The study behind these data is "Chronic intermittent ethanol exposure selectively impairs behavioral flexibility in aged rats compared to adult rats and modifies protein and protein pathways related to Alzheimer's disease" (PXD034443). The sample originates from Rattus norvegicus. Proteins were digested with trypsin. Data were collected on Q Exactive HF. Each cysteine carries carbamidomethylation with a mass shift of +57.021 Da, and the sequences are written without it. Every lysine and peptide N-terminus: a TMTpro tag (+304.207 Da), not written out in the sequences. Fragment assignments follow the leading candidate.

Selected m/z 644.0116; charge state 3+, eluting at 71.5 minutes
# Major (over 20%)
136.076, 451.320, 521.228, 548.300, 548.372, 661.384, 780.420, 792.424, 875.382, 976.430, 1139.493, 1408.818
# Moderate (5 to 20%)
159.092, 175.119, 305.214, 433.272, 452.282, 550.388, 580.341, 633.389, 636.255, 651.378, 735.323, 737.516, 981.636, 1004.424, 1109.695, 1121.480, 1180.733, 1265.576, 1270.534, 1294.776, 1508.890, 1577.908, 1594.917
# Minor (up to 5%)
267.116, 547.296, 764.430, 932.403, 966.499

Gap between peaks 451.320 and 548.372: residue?
Measured gap 97.052 versus residue mass 97.053: a match to proline (P).

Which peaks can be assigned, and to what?
451.320 [y(1)]; 548.372 [y(2)]; 452.282 [b(1)]; 580.341 [b(2)]; 651.378 [b(3)]; 780.420 [b(4)]; 966.499 [b(5)]; 1265.576 [b(8)-H2O]; 159.092 [immonium W]; 305.214 [cleaved tag]

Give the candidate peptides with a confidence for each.
FQAEWDDSVPK
Probability correct: 99%
Lower-ranked matches: nothing close